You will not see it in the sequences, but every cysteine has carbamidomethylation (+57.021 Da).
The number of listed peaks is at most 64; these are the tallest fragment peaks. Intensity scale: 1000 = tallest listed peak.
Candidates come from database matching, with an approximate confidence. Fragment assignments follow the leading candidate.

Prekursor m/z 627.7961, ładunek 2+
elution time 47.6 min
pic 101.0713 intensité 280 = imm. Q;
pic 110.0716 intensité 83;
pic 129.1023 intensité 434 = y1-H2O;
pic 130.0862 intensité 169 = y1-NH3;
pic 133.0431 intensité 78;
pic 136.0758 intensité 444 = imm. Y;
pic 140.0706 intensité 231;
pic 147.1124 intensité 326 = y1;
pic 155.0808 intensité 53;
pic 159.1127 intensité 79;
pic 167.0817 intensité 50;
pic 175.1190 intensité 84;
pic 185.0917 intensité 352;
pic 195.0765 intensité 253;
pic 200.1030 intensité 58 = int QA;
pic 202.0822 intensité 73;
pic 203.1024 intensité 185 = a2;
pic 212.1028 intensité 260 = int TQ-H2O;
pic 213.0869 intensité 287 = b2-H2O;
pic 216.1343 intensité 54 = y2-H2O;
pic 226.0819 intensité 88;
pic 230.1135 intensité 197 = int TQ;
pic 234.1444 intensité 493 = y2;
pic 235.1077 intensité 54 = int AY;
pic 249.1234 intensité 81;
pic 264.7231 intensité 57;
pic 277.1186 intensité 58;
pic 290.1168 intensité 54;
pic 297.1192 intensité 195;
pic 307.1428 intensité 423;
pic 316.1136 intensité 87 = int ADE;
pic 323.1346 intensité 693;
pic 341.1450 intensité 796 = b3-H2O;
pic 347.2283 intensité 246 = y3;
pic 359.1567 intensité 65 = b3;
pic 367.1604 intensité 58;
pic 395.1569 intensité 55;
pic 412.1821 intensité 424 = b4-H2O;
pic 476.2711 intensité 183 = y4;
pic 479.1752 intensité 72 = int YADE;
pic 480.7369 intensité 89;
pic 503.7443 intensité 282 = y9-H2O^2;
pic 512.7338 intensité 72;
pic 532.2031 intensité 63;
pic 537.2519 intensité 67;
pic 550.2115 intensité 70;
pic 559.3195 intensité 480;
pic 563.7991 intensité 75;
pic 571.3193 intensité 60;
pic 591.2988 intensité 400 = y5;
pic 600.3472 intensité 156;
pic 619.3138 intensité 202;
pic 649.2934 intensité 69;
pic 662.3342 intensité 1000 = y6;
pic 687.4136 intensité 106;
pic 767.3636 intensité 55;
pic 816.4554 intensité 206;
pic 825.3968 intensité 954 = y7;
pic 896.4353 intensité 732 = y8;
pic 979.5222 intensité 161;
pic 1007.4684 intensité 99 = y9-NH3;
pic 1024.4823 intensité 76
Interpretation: ETQAYADEISK, confident
Modified residues: none; Elemental formula: C53H83N13O22; Precursor mass error: +0.1 ppm; Residues whose order the peaks leave open: E1-Q3

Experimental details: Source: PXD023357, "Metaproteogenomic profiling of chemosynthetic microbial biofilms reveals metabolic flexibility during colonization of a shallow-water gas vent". Conditions of this sample: organism: microbial mat metagenome (Epsilon- and Gammaproteobacteria); material: filamentous microbial biofilm; setting: shallow-water marine gas vent, about 3 m depth; extract: total protein, Laemmli buffer and urea, in-gel trypsin digest; method: label-free nanoLC-MS/MS, C18, Q Exactive HF, data-dependent acquisition. The proteins were cleaved with trypsin.